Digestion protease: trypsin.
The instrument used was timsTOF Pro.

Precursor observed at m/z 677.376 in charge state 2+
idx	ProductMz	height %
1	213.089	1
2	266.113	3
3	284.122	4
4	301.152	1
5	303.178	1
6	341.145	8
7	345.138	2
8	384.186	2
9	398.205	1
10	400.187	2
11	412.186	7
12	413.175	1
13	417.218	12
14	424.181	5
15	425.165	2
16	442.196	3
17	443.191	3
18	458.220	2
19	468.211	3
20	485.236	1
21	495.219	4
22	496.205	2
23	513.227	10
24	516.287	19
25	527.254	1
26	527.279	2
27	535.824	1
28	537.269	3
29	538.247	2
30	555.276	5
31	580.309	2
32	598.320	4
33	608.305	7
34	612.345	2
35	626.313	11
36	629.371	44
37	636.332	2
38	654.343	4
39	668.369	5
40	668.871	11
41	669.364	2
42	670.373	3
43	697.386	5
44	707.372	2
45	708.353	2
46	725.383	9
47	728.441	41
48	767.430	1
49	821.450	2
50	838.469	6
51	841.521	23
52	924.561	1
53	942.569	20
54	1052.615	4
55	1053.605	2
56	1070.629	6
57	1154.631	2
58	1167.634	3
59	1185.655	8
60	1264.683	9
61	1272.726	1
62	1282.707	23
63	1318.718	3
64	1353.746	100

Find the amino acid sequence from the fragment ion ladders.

The precursor sits at m/z 677.376 with charge 2+, so the neutral mass is 1352.737 Da.

From a start of water plus a proton (19.018), the y ions read from the C-terminal end:
y 303.178: +284.160 = maybe Q + R; order not shown
y 417.218: +114.040 = N
y 516.287: +99.069 = V
y 629.371: +113.084 = L/I
y 728.441: +99.070 = V
y 841.521: +113.080 = L/I
y 942.569: +101.048 = T
y 1070.629: +128.060 = Q
y 1185.655: +115.026 = D
y 1282.707: +97.052 = P
Subtract the last y ion from the whole peptide (MH+): 71.04 = A

b ions, from the N-terminus, starting at a proton (1.007):
b 284.122: +283.115 = maybe P + W; order not shown
b 412.186: +128.064 = Q
b 513.227: +101.041 = T
b 626.313: +113.086 = L/I
b 725.383: +99.070 = V
b 838.469: +113.086 = L/I

Result: APDQTLVLVN[gap 284.160], incomplete where a mass is shown. Each L may be isoleucine.

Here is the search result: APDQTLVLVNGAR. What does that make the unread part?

- GAR: calculated 284.160, observed 284.160
The peptide's calculated mass is 1352.741 Da.

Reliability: secure, 99%
Fragment annotation: 1353.746 precursor | 629.371 y6 | 728.441 y7 | 841.521 y8 | 1282.707 y12 | 942.569 y9 | 516.287 y5 | 417.218 y4 | 626.313 b6 | 668.871 precursor-NH3²⁺ | 513.227 b5 | 725.383 b7 | 1264.683 y12-H2O | 1185.655 y11 | 341.145 internal PDQ | 608.305 b6-H2O | 412.186 b4 | 1070.629 y10 | 838.469 b8 | 555.276 internal PDQTL | 697.386 a7 | 668.369 precursor-H2O²⁺ | 598.320 a6 | 284.122 b3 | 1052.615 y10-H2O | 654.343 internal PDQTLV | 495.219 b5-H2O | 1167.634 y11-H2O | 266.113 b3-H2O | 496.205 b5-NH3 | 1053.605 y10-NH3 | 708.353 b7-NH3 | 345.138 internal DQT | 612.345 y6-NH3 | 384.186 a4 | 400.187 y4-NH3 | 458.220 internal DQTL | 707.372 b7-H2O | 821.450 b8-NH3 | 485.236 a5 | 303.178 y3 | 924.561 y9-H2O | 535.824 y10²⁺